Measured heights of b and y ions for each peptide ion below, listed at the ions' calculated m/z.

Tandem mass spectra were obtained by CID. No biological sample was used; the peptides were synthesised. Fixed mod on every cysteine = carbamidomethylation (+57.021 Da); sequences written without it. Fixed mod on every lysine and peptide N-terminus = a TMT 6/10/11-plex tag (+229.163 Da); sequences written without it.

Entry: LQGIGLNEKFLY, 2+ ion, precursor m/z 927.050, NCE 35
343.254 : 130 (b(1)), 471.313 : 170 (b(2)), 528.334 : 230 (b(3)), 641.418 : 230 (b(4)), 698.440 : 150 (b(5)), 706.437 : 370 (b(9)^2), 755.927 : 10 (y(11)^2), 779.971 : 919 (b(10)^2)
799.492 : 200 (y(4)), 811.524 : 120 (b(6)), 836.514 : 999 (b(11)^2), 1042.577 : 160 (y(6)), 1054.609 : 200 (b(8)), 1155.661 : 70 (y(7)), 1212.683 : 420 (y(8)), 1325.767 : 70 (y(9))
1382.788 : 240 (y(10)), 1411.867 : 10 (b(9)), 1510.847 : 150 (y(11))

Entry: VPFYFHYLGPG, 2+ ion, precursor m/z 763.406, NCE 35
230.114 : 80 (y(3)), 329.239 : 70 (b(1)), 343.198 : 30 (y(4)), 477.229 : 30 (y(8)^2), 506.261 : 170 (y(5)), 510.779 : 470 (b(6)^2), 550.764 : 10 (y(9)^2), 573.360 : 30 (b(3))
592.311 : 999 (b(7)^2), 599.290 : 30 (y(10)^2), 643.320 : 80 (y(6)), 648.853 : 719 (b(8)^2), 677.363 : 999 (b(9)^2), 725.890 : 80 (b(10)^2), 736.423 : 170 (b(4)), 790.388 : 10 (y(7))
883.492 : 230 (b(5)), 953.452 : 20 (y(8)), 1020.550 : 160 (b(6)), 1183.614 : 90 (b(7)), 1197.573 : 110 (y(10)), 1296.698 : 40 (b(8)), 1353.719 : 30 (b(9))

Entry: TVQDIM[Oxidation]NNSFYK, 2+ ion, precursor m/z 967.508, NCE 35
331.218 : 80 (b(1)), 376.276 : 190 (y(1)), 430.286 : 110 (b(2)), 539.339 : 190 (y(2)), 558.345 : 150 (b(3)), 673.372 : 999 (b(4)), 686.407 : 140 (y(3)), 688.840 : 10 (y(9)^2)
773.440 : 170 (y(4)), 786.456 : 280 (b(5)), 802.403 : 30 (y(11)^2), 887.482 : 150 (y(5)), 933.491 : 60 (b(6)), 1001.525 : 190 (y(6)), 1047.534 : 50 (b(7)), 1148.561 : 150 (y(7))
1161.577 : 50 (b(8)), 1248.609 : 30 (b(9)), 1261.645 : 330 (y(8)), 1376.672 : 110 (y(9)), 1395.678 : 40 (b(10)), 1504.730 : 80 (y(10)), 1558.741 : 90 (b(11)), 1603.799 : 40 (y(11))

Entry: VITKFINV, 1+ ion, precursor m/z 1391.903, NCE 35
442.323 : 20 (b(2)), 543.370 : 30 (b(3)), 849.540 : 90 (y(5)), 900.628 : 460 (b(4)), 950.587 : 220 (y(6)), 1047.697 : 929 (b(5)), 1063.671 : 230 (y(7)), 1160.781 : 999 (b(6))
1274.824 : 809 (b(7))

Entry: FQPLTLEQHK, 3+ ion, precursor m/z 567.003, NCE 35
257.171 : 290 (y(2)^2), 321.200 : 40 (y(3)^2), 376.276 : 949 (y(1)), 377.239 : 270 (b(1)), 385.722 : 60 (y(4)^2), 442.264 : 220 (y(5)^2), 492.787 : 120 (y(6)^2), 505.297 : 509 (b(2))
513.335 : 999 (y(2)), 549.329 : 120 (y(7)^2), 597.856 : 100 (y(8)^2), 602.350 : 40 (b(3)), 641.393 : 330 (y(3)), 661.885 : 40 (y(9)^2), 662.367 : 320 (b(9)^2), 715.434 : 300 (b(4))
770.436 : 230 (y(4)), 816.482 : 390 (b(5)), 883.520 : 70 (y(5)), 929.566 : 220 (b(6)), 984.568 : 40 (y(6)), 1058.608 : 260 (b(7)), 1186.667 : 180 (b(8)), 1194.704 : 10 (y(8))

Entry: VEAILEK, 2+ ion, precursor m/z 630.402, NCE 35
329.239 : 400 (b(1)), 376.276 : 999 (y(1)), 458.281 : 889 (b(2)), 505.318 : 460 (y(2)), 529.318 : 729 (b(3)), 618.402 : 749 (y(3)), 642.402 : 509 (b(4)), 731.486 : 500 (y(4))
755.486 : 430 (b(5)), 802.524 : 939 (y(5)), 884.529 : 669 (b(6)), 931.566 : 739 (y(6))

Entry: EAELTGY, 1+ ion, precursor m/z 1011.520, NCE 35
359.213 : 200 (b(1)), 430.250 : 220 (b(2)), 559.292 : 999 (b(3)), 672.377 : 819 (b(4)), 773.424 : 719 (b(5)), 830.446 : 559 (b(6))